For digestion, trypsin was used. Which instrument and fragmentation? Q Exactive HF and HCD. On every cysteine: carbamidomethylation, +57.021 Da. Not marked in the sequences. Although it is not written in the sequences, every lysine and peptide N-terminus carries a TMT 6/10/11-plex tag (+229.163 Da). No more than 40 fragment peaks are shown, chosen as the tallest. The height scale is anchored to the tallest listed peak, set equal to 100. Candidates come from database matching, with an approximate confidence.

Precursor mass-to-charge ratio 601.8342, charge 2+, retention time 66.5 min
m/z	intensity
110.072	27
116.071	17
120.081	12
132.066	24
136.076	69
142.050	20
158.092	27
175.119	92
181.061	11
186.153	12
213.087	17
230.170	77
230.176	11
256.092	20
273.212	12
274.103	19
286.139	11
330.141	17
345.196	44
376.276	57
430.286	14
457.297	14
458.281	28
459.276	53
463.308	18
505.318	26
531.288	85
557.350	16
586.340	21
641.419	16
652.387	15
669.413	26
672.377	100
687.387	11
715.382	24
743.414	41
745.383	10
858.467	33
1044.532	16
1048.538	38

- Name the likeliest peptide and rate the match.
  - DIVDALGDR - 99%

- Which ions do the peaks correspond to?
  175.12 y1, 531.29 y5, 745.38 y7, 858.47 y8, 345.20 b1, 458.28 b2, 557.35 b3, 672.38 b4, 743.41 b5, 158.09 y1-NH3, 330.14 y3-NH3, 430.29 a2, 286.14 internal VDA, 230.17 tag ion

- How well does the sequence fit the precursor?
  The calculated value is m/z 601.8326, and the resulting error is +2.7 ppm.

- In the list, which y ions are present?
  y1, y5, y7 and y8.

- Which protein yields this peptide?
  Integrin alpha-10 (ITGA10, O75578), residues 345 to 353 (other genes whose proteins hold it: 1).

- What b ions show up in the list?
  b1, b2, b3, b4 and b5.